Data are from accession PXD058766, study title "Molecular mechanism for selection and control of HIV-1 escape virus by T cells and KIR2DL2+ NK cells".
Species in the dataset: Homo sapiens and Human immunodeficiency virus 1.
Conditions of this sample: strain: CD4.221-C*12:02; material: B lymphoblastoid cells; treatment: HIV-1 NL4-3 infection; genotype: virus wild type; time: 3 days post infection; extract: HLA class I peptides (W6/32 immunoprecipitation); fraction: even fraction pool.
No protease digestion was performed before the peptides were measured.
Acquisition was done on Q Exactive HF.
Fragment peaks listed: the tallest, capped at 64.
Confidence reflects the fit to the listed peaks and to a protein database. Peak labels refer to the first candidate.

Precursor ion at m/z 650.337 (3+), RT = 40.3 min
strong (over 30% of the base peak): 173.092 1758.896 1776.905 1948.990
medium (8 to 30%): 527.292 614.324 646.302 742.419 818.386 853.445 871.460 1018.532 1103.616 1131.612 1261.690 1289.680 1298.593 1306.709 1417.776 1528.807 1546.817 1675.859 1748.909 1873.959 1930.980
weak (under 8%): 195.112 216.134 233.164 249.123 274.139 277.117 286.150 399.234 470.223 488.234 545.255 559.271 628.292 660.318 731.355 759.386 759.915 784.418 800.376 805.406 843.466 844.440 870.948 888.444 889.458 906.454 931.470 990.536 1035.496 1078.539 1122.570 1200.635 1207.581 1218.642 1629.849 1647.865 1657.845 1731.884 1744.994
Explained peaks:
ion	m/z
y2 +PG	173.092
y3 +T	274.139
y6 +KEE	660.318
y7 +A	731.355
y8 +S	818.386
y9 +L	931.470
y10 +F	1078.539
y11 +E	1207.581
b2 +RE	286.150
b3 +L	399.234
b4 +Q	527.292
b5 +S	614.324
b6 +K	742.419
b7 +E	871.460
b8 +F	1018.532
b9 +L	1131.612
b10 +S	1218.642
b11 +A	1289.680
b12 +K	1417.776
b13 +E	1546.817
b14 +E	1675.859
b15 +T	1776.905
b16 +P	1873.959
y8-H2O	800.376
y16-NH3²⁺	888.444
b7-H2O	853.445
b10-H2O	1200.635
b13-H2O	1528.807
b14-H2O	1657.845
b15-H2O	1758.896
a7	843.466
a8	990.536
a9	1103.616
a11	1261.690
a14	1647.865
a15	1748.909
parent	1948.990
internal SK	216.134
internal EF-CO	249.123
internal EF	277.117
internal KEET	488.234
First choice: RELQSKEFLSAKEETPG
How sure: almost certain, 99%
Bonds covered: 15 of 16; Organism: Homo sapiens; Observed mass: 1947.989 Da